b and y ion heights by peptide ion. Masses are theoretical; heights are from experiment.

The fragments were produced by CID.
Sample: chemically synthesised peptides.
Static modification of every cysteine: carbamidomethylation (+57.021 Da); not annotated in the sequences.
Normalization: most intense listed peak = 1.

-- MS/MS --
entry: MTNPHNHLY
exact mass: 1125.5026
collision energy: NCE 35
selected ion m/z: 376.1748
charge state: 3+
| peak_mz | Relative intensity | annotation |
| :--- | :--- | :--- |
| 182.081 | 0.09 | y1 |
| 233.095 | 0.03 | b2 |
| 273.637 | 0.01 | y4^2 |
| 291.129 | 0.01 | b5^2 |
| 295.165 | 0.04 | y2 |
| 342.167 | 0.05 | y5^2 |
| 347.138 | 0.01 | b3 |
| 348.150 | 0.05 | b6^2 |
| 390.693 | 0.07 | y6^2 |
| 416.680 | 0.10 | b7^2 |
| 432.224 | 0.01 | y3 |
| 444.191 | 0.01 | b4 |
| 447.714 | 0.13 | y7^2 |
| 473.222 | 0.19 | b8^2 |
| 498.238 | 1.00 | y8^2 |
| 546.267 | 0.02 | y4 |
| 581.250 | 0.01 | b5 |
| 683.326 | 0.01 | y5 |
| 780.379 | 0.04 | y6 |
| 832.352 | 0.01 | b7 |

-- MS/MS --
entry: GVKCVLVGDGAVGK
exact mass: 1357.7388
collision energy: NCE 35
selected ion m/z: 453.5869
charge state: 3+
| peak_mz | Relative intensity | annotation |
| :--- | :--- | :--- |
| 143.100 | 0.01 | b3^2 |
| 147.113 | 0.01 | y1 |
| 152.105 | 0.01 | y3^2 |
| 157.097 | 0.02 | b2 |
| 204.134 | 0.03 | y2 |
| 216.134 | 0.01 | y5^2 |
| 223.115 | 0.01 | b4^2 |
| 272.649 | 0.02 | b5^2 |
| 273.648 | 0.01 | y6^2 |
| 285.192 | 0.01 | b3 |
| 302.158 | 0.05 | y7^2 |
| 303.203 | 0.03 | y3 |
| 329.191 | 0.44 | b6^2 |
| 351.693 | 0.45 | y8^2 |
| 374.240 | 0.02 | y4 |
| 378.725 | 0.56 | b7^2 |
| 407.236 | 0.12 | b8^2 |
| 408.235 | 0.06 | y9^2 |
| 431.261 | 0.08 | y5 |
| 445.223 | 0.02 | b4 |
| 457.769 | 0.01 | y10^2 |
| 464.750 | 0.04 | b9^2 |
| 493.260 | 0.01 | b10^2 |
| 528.779 | 0.01 | b11^2 |
| 537.784 | 0.01 | y11^2 |
| 544.291 | 0.08 | b5 |
| 546.288 | 0.16 | y6 |
| 578.313 | 0.07 | b12^2 |
| 601.832 | 0.07 | y12^2 |
| 603.310 | 1.00 | y7 |
| 606.824 | 0.02 | b13^2 |
| 651.366 | 0.01 | y13^2 |
| 657.375 | 0.41 | b6 |
| 702.378 | 0.49 | y8 |
| 756.444 | 0.04 | b7 |
| 813.465 | 0.01 | b8 |
| 815.462 | 0.01 | y9 |
| 928.492 | 0.01 | b9 |
| 985.514 | 0.01 | b10 |
| 1056.551 | 0.01 | b11 |
| 1074.561 | 0.01 | y11 |

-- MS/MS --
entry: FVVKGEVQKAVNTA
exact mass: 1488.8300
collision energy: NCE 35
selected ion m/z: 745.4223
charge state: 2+
| peak_mz | Relative intensity | annotation |
| :--- | :--- | :--- |
| 247.144 | 0.15 | b2 |
| 305.146 | 0.05 | y3 |
| 346.213 | 0.12 | b3 |
| 366.206 | 0.01 | y7^2 |
| 380.224 | 0.02 | b7^2 |
| 404.214 | 0.02 | y4 |
| 444.253 | 0.30 | b8^2 |
| 474.307 | 0.12 | b4 |
| 475.251 | 0.05 | y5 |
| 480.261 | 0.10 | y9^2 |
| 508.300 | 0.11 | b9^2 |
| 531.329 | 0.08 | b5 |
| 572.820 | 0.82 | y11^2 |
| 593.353 | 0.36 | b11^2 |
| 603.346 | 0.24 | y6 |
| 622.354 | 0.42 | y12^2 |
| 650.375 | 0.44 | b12^2 |
| 660.372 | 0.22 | b6 |
| 700.898 | 0.53 | b13^2 |
| 731.405 | 0.16 | y7 |
| 759.440 | 0.20 | b7 |
| 830.473 | 0.19 | y8 |
| 887.499 | 0.27 | b8 |
| 959.516 | 0.12 | y9 |
| 1015.594 | 0.32 | b9 |
| 1016.537 | 1.00 | y10 |
| 1086.631 | 0.18 | b10 |
| 1144.632 | 0.16 | y11 |
| 1185.699 | 0.62 | b11 |
| 1243.700 | 0.04 | y12 |
| 1299.742 | 0.02 | b12 |

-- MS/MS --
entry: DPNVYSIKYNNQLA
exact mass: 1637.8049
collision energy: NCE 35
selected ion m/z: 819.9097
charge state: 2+
| peak_mz | Relative intensity | annotation |
| :--- | :--- | :--- |
| 327.130 | 0.07 | b3 |
| 331.198 | 0.02 | y3 |
| 425.725 | 0.01 | y7^2 |
| 426.198 | 0.27 | b4 |
| 445.241 | 0.04 | y4 |
| 459.240 | 0.01 | b8^2 |
| 482.267 | 0.01 | y8^2 |
| 559.283 | 0.04 | y5 |
| 589.262 | 0.22 | b5 |
| 607.314 | 0.05 | y10^2 |
| 654.815 | 0.07 | b11^2 |
| 656.848 | 0.03 | y11^2 |
| 676.294 | 0.10 | b6 |
| 718.844 | 0.30 | b12^2 |
| 722.347 | 0.12 | y6 |
| 762.396 | 0.13 | y13^2 |
| 775.386 | 1.00 | b13^2 |
| 789.378 | 0.23 | b7 |
| 850.442 | 0.34 | y7 |
| 917.473 | 0.04 | b8 |
| 963.526 | 0.09 | y8 |
| 1050.558 | 0.22 | y9 |
| 1080.536 | 0.08 | b9 |
| 1194.579 | 0.08 | b10 |
| 1213.621 | 0.60 | y10 |
| 1308.622 | 0.06 | b11 |
| 1312.690 | 0.03 | y11 |
| 1426.733 | 0.01 | y12 |
| 1436.680 | 0.02 | b12 |

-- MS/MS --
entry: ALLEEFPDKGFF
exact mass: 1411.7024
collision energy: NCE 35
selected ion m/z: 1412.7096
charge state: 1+
| peak_mz | Relative intensity | annotation |
| :--- | :--- | :--- |
| 427.255 | 0.01 | b4 |
| 498.271 | 0.13 | y4 |
| 556.298 | 0.05 | b5 |
| 613.298 | 0.03 | y5 |
| 703.366 | 0.16 | b6 |
| 710.351 | 1.00 | y6 |
| 800.419 | 0.01 | b7 |
| 857.419 | 0.53 | y7 |
| 915.446 | 0.03 | b8 |
| 986.462 | 0.12 | y8 |
| 1043.541 | 0.07 | b9 |
| 1100.562 | 0.37 | b10 |
| 1115.504 | 0.09 | y9 |
| 1228.589 | 0.13 | y10 |
| 1247.631 | 0.81 | b11 |
| 1341.672 | 0.01 | y11 |

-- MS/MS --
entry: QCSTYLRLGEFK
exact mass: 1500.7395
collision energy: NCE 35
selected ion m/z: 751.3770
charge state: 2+
| peak_mz | Relative intensity | annotation |
| :--- | :--- | :--- |
| 289.096 | 0.12 | b2 |
| 294.181 | 0.68 | y2 |
| 375.219 | 0.06 | y6^2 |
| 376.129 | 0.07 | b3 |
| 423.224 | 0.11 | y3 |
| 455.216 | 0.03 | b7^2 |
| 477.176 | 0.04 | b4 |
| 480.245 | 0.17 | y4 |
| 511.758 | 0.02 | b8^2 |
| 513.293 | 0.09 | y8^2 |
| 540.269 | 0.17 | b9^2 |
| 593.329 | 0.50 | y5 |
| 607.332 | 0.20 | y10^2 |
| 640.240 | 0.12 | b5 |
| 678.324 | 0.72 | b11^2 |
| 687.348 | 1.00 | y11^2 |
| 862.515 | 0.28 | y7 |
| 909.425 | 0.24 | b7 |
| 1022.509 | 0.06 | b8 |
| 1025.578 | 0.29 | y8 |
| 1079.530 | 0.05 | b9 |
| 1126.625 | 0.08 | y9 |
| 1208.573 | 0.49 | b10 |
| 1213.658 | 0.31 | y10 |
| 1355.641 | 0.11 | b11 |

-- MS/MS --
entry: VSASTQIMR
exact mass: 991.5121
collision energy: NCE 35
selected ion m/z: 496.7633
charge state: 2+
| peak_mz | Relative intensity | annotation |
| :--- | :--- | :--- |
| 175.119 | 0.14 | y1 |
| 187.108 | 0.25 | b2 |
| 258.145 | 0.06 | b3 |
| 274.155 | 0.01 | y4^2 |
| 306.159 | 0.27 | y2 |
| 324.679 | 0.02 | y5^2 |
| 345.177 | 0.09 | b4 |
| 368.195 | 0.03 | y6^2 |
| 403.713 | 0.14 | y7^2 |
| 419.243 | 0.27 | y3 |
| 446.225 | 0.07 | b5 |
| 447.229 | 0.18 | y8^2 |
| 547.302 | 0.22 | y4 |
| 574.283 | 0.08 | b6 |
| 648.350 | 0.31 | y5 |
| 687.367 | 0.13 | b7 |
| 735.382 | 0.53 | y6 |
| 806.419 | 1.00 | y7 |
| 818.408 | 0.13 | b8 |
| 893.451 | 0.26 | y8 |